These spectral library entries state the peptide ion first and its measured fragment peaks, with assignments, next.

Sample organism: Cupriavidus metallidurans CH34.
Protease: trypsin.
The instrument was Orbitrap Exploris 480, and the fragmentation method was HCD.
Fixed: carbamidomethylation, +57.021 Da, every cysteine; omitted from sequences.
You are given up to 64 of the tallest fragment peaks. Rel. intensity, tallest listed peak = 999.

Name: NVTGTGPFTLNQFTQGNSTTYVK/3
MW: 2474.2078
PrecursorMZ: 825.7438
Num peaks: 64
175.119 92
183.150 82
186.124 527 a2
187.146 62
201.123 65
211.145 83
212.103 43
214.118 242 b2
215.140 41
217.131 41
218.151 60
226.118 52
228.134 67
229.119 47
243.108 57
246.184 69 y2
299.174 40
341.152 39
409.246 78 y3
426.251 66
470.279 45
484.324 60
510.288 46 y4
526.272 53
531.293 71
583.306 40
599.324 68
611.345 59 y5
612.420 999
614.282 66
628.332 65
646.316 71
698.430 156
747.365 91
756.378 40 b8-H2O
789.084 48
812.423 55 y7
838.414 52
848.425 74
856.431 86
857.418 53 b9-H2O
869.436 225 y8
889.474 42
905.988 57
929.924 41
935.465 47
944.454 43
953.451 44
959.484 42
968.469 40
980.482 109 y9-NH3
981.473 62
992.472 124
997.503 62 y9
998.510 64 y9 iso1
1025.028 45
1084.526 180 b11-H2O
1098.532 194 y10
1152.519 62
1213.594 49 b12-NH3
1245.615 93 y11
1255.664 152
1281.552 40
1487.717 53 y13
Probability correct: 0.99

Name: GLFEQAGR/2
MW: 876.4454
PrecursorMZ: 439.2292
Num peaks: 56
101.071 108 imm Q
102.055 71 imm E
112.087 49 imm R-NH3
115.086 43
120.081 999 imm F
120.091 48
126.790 25
129.102 98
130.087 50
131.082 36
136.076 86
143.118 687 a2
147.113 49
157.134 47
158.093 142 y1-NH3
169.133 67
171.113 151 b2
172.108 37
173.129 70
175.119 212 y1
183.113 38
185.765 26
186.090 31
201.123 57
229.119 63
232.140 76 y2
233.133 73
240.099 33
249.123 150 int(FE-CO)
260.197 34
261.747 33
277.117 87 int(FE)
286.150 36 y3-NH3
303.177 152 y3
311.134 32
318.180 36 b3
338.183 31
345.226 31
413.053 28
413.224 54 y4-H2O
414.213 95 y4-NH3
431.236 353 y4
435.193 40
437.253 81
536.320 62
542.267 84 y5-H2O
543.262 37
560.278 409 y5
650.364 120
707.346 503 y6
740.382 28
741.414 31
748.351 33
765.391 127
842.328 32
901.720 25
Probability correct: 0.99

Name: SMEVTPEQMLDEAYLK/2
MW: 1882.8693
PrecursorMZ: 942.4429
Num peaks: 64
169.097 149
171.076 55
175.120 68
183.113 129 int(VT-H2O)
191.085 725 a2
199.108 122 int(TP)
201.123 317 int(VT)
211.107 65 int(EV-H2O)
217.137 54
219.080 800 b2
226.155 55
227.102 147 int(PE)
229.119 149 int(EV)
260.196 111 y2
261.090 136 int(ME)
294.145 66
312.156 219 int(EVT-H2O)
320.127 65 a3
330.112 59 b3-H2O
330.166 89 int(EVT)
348.122 999 b3
355.161 292 int(PEQ)
360.158 71 int(MEV)
419.197 87 a4
423.260 98 y3
431.161 59
447.190 155 b4
449.170 103
486.201 131 int(PEQM)
494.299 128 y4
530.226 62 b5-H2O
548.238 120 b5
571.290 55
599.288 114 int(PEQML)
623.342 167 y5
668.826 126 y11^2+
714.311 153 int(PEQMLD)
719.344 55 y12^2+
738.369 164 y6
815.364 54
843.355 101
851.455 169 y7
871.413 55
914.389 167
982.492 149 y8
1015.444 53
1077.454 114
1084.531 58
1085.532 63
1093.526 72 y9-NH3
1110.546 129 y9
1130.628 72
1190.546 51
1213.557 65
1214.577 75
1239.588 94 y10
1240.610 62
1327.649 53
1336.645 906 y11
1413.684 77
1414.691 132
1416.715 51
1437.696 268 y12
1537.773 57
Probability correct: 0.99